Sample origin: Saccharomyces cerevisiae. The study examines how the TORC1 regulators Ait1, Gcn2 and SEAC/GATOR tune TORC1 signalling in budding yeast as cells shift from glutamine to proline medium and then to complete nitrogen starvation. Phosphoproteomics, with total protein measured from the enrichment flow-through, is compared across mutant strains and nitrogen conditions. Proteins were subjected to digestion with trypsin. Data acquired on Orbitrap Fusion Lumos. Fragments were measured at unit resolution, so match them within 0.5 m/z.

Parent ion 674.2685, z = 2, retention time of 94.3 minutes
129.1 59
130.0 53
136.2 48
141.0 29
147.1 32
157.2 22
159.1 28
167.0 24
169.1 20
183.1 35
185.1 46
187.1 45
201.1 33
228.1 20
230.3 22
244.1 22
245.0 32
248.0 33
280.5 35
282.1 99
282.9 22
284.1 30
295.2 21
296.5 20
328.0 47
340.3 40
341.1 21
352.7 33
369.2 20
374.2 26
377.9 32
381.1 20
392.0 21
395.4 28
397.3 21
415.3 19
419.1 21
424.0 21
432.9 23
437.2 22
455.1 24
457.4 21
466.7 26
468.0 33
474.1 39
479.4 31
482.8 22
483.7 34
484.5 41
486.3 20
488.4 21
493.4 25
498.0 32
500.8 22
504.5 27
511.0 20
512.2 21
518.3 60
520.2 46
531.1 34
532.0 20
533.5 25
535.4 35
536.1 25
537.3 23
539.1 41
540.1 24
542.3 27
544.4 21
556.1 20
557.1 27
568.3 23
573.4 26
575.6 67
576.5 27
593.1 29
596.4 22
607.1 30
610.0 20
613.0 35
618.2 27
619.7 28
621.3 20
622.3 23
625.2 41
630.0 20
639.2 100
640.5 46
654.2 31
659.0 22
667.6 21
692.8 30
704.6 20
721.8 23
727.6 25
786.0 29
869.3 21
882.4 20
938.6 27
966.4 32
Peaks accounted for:
- y1, 147.1
- y2, 248.0
- y3, 395.4
- y4, 542.3
- y5, 639.2
- y6^2, 377.9
- y7, 869.3
- y8, 966.4
- y8^2, 483.7
- y1-18, 129.1
- b3-98, 284.1
- b4-98, 381.1
- a2, 187.1
- parent-98^2, 625.2
Peptide: VDS[Phospho]PDDPFM[Oxidation]TK [0.99]
Formula: C54H83N12O24PS
Precursor mass error: +9.1 ppm
Share of listed intensity explained: 18%
Backbone bonds with an ion: 8 of 10
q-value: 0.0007
Protein: Mediator of RNA polymerase II transcription subunit 15 (GAL11, P19659)
Species: Saccharomyces cerevisiae
Measured neutral mass: 1346.522 Da